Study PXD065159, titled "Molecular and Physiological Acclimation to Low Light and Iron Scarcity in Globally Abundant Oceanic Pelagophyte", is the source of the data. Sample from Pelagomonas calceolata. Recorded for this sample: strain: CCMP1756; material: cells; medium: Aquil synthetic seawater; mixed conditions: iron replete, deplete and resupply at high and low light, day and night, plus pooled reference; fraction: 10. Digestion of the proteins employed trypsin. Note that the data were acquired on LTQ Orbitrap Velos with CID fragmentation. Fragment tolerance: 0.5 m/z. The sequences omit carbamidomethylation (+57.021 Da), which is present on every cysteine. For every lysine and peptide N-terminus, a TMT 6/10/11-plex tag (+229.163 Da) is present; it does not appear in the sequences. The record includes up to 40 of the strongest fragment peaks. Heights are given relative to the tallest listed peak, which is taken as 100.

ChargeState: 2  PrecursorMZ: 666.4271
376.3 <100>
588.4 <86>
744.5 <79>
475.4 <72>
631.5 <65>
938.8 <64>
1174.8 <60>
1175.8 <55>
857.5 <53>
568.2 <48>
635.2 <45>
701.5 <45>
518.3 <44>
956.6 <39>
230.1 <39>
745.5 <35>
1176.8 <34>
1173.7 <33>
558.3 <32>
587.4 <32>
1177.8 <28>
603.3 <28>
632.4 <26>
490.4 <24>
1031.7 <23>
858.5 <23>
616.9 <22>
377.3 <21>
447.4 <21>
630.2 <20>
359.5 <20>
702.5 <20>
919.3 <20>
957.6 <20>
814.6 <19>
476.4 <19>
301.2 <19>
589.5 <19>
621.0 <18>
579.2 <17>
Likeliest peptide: AGCLLIVK (confident)
Modifications: only the fixed ones
Formula: C55[13C]8H112N12[15N]2O14S
Calculated monoisotopic mass: 1330.8412 Da
Cleavages seen: 6 of 7
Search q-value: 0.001
Source protein: DhaK domain-containing protein (PCAL00307_LOCUS17446, A0A7S4EBD5)
Protein positions: 154-161
Stretches of unproven order: G2-C3
Peak annotations: [(301.2, "b1"), (376.3, "y1"), (377.3, "y1 13C"), (475.4, "y2"), (476.4, "y2 13C"), (490.4, "a3"), (518.3, "b3"), (588.4, "y3"), (589.5, "y3 13C"), (603.3, "a4"), (631.5, "b4"), (632.4, "b4 13C"), (701.5, "y4"), (702.5, "y4 13C"), (744.5, "b5"), (745.5, "b5 13C"), (814.6, "y5"), (857.5, "b6"), (858.5, "b6 13C"), (956.6, "b7"), (957.6, "b7 13C"), (1031.7, "y7")]